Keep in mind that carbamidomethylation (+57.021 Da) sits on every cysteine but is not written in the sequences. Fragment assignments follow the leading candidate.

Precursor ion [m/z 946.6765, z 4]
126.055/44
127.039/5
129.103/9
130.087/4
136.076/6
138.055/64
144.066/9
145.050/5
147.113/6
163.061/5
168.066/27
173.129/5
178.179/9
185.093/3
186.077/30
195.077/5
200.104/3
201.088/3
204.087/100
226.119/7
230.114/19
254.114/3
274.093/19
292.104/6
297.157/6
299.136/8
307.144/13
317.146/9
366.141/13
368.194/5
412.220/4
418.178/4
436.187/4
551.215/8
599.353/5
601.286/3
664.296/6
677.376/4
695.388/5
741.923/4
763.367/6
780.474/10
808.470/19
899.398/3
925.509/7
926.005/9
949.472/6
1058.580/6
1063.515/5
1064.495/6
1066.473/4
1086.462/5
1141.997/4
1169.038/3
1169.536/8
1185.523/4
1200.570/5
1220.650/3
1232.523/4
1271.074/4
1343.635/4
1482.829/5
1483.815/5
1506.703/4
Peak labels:
mz,ion
129.103,y1-H2O
130.087,y1-NH3
136.076,imm Y
147.113,y1
230.114,b2
299.136,b3-H2O
307.144,y2
317.146,b3
412.220,b4-H2O
418.178,y3-H2O
436.187,y3
551.215,y4
601.286,y10++
664.296,y5
763.367,y6
949.472,y8
1064.495,y9
1066.473,b9
1185.523,y30+++
1343.635,y12
1506.703,y13
Best hit: TQSIYDDKN[+0.9840]HRESNSNQCVYAAHN[+0.9840]SVVIDECK
Estimated probability: 35%
Could also be: TQSIYDDKNHRESNSNQ[+0.9840]CVYAAHN[+0.9840]SVVIDECK, 10%; TQSIYDDKNHRESNSN[+0.9840]QCVYAAHN[+0.9840]SVVIDECK, 10%; TQSIYDDKNHRESN[+0.9840]SNQCVYAAHN[+0.9840]SVVIDECK, 10%; something else, 35%

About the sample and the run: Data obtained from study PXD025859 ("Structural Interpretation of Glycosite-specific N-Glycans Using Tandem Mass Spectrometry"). Experimental condition: organism: Mus musculus; material: brain; treatment: untreated; extract: MAX glycopeptide enrichment. Peptides were generated by digestion with trypsin. For these measurements the instrument was Orbitrap Fusion Lumos and fragmentation was done by HCD.